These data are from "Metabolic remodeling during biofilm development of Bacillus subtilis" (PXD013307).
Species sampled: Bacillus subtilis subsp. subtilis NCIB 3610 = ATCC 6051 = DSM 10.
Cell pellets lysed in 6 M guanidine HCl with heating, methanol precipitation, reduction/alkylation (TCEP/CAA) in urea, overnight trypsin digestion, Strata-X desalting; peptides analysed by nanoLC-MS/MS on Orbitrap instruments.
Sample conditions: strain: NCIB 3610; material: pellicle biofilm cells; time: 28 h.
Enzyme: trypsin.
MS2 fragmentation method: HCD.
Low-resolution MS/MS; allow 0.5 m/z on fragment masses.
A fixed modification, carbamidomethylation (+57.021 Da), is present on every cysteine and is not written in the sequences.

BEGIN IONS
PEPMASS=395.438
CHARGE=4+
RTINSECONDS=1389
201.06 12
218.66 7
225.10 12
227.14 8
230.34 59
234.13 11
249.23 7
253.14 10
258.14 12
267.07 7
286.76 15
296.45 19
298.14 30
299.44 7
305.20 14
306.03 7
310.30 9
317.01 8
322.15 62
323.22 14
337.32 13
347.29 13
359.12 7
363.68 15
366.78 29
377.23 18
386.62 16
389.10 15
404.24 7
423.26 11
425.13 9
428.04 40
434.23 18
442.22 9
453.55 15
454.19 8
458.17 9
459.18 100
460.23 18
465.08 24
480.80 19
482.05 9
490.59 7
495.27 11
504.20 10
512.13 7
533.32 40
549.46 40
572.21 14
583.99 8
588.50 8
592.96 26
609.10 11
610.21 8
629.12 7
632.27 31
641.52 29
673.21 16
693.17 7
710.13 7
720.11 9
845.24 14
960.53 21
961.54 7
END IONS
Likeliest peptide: PAEPSHDGDTIHFR, confident
Elemental formula: C68H99N21O23 | Explained intensity: 62% | Backbone bonds with an ion: 9 of 13 | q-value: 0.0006 | Protein match: Dimodular nonribosomal peptide synthase (dhbF, P45745) | Position in protein: 1264-1277 | Organism: Bacillus subtilis | Measured neutral mass: 1577.723 Da
Peak labels: 230.34 -> y3++; 286.76 -> y4++; 298.14 -> b3+; 305.20 -> y2-NH3+; 310.30 -> b6++; 322.15 -> y2+; 337.32 -> y5++; 366.78 -> y9+++; 377.23 -> b4-H2O+; 423.26 -> y7++; 428.04 -> y11+++; 442.22 -> y3-NH3+; 453.55 -> b9++; 459.18 -> y3+; 460.23 -> y3+ isotope; 480.80 -> y8++; 504.20 -> b10++; 549.46 -> y9++; 572.21 -> y4+; 592.96 -> y10++; 629.12 -> b12++; 632.27 -> y11-H2O++; 641.52 -> y11++; 673.21 -> y5+; 845.24 -> y7+; 960.53 -> y8+; 961.54 -> y8+ isotope